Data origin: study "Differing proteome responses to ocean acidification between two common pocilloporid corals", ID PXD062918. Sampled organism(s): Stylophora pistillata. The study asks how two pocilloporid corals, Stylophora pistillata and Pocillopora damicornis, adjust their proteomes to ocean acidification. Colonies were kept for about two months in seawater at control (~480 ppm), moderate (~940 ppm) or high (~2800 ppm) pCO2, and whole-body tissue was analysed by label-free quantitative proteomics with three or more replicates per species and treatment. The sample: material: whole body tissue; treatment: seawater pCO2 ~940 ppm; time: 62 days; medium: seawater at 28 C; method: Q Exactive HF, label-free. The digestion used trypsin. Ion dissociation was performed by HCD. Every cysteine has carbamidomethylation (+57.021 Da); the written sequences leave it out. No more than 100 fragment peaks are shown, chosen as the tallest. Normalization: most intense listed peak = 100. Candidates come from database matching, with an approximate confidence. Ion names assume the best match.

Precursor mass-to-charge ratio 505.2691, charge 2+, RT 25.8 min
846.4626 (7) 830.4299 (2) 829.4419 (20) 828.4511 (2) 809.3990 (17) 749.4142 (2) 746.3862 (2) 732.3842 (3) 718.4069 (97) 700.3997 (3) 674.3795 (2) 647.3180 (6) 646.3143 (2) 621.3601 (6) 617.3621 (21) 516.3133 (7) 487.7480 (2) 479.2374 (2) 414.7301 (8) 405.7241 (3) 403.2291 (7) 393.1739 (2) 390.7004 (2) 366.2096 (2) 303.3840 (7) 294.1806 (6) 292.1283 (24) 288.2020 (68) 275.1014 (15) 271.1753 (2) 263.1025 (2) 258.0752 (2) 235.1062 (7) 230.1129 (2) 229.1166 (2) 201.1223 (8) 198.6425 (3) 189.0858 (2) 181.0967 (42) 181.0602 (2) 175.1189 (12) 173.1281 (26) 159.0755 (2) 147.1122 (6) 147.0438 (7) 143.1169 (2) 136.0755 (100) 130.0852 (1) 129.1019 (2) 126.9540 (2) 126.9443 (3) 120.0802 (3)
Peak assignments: 175.1189 y1, 288.2020 y2, 403.2291 y3, 516.3133 y4, 617.3621 y5, 718.4069 y6, 846.4626 y7, 292.1283 b2, 393.1739 b3, 271.1753 y2-NH3, 700.3997 y6-H2O, 828.4511 y7-H2O, 829.4419 y7-NH3, 414.7301 y7-H2O 2+, 275.1014 b2-NH3, 201.1223 LD-CO internal, 229.1166 LD internal, 230.1129 QT internal, 136.0755 imm(Y)
Sequence: YQTTLDLR
Estimated confidence: 99%
Modified residues: none
Explained intensity: 69%
Cleavages seen: 7 of 7
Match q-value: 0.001
Observed mass: 1008.524 Da
Order not fixed by the main ion series: none